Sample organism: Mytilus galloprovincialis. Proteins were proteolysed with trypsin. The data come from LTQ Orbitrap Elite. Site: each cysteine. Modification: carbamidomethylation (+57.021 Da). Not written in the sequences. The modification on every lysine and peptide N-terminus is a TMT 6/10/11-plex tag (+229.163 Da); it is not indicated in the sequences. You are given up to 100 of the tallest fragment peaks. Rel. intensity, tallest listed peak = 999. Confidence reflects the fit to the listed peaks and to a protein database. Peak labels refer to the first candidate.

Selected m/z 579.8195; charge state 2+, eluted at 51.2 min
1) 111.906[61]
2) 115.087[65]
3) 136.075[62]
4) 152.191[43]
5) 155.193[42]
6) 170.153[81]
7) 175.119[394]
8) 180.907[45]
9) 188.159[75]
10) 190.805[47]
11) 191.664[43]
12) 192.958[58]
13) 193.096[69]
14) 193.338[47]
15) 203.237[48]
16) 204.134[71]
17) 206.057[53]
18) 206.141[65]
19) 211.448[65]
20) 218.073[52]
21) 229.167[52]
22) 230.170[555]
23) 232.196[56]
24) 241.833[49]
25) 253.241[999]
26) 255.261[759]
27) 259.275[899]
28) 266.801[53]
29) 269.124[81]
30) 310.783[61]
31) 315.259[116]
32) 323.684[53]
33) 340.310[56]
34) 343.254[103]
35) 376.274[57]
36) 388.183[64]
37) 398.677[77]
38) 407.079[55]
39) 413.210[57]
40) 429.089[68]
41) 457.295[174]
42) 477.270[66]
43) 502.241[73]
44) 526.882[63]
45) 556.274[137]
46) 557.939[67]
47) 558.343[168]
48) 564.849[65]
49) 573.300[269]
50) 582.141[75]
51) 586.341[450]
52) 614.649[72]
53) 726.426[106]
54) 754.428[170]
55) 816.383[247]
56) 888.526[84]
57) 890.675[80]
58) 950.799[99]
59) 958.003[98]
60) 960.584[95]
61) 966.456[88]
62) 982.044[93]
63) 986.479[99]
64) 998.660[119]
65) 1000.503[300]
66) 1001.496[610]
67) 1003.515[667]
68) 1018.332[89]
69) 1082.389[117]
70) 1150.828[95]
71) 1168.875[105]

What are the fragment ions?
y1+ +R 175.119; y5+ 573.300; y7+ +NE 816.383; b1+ +L 343.254; b2+ +N 457.295; b3+ +E 586.341; b5+ +PA 754.428; y3-NH3+ 388.183; y5-NH3+ 556.274; a1+ 315.259; a3+ 558.343; whole tag 230.170

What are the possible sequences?
LNEPATER, probability 0.90

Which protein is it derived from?
Ankyrin repeat domain-containing protein 45 (MGAL_10B010104, A0A8B6HC94), residues 248 to 255.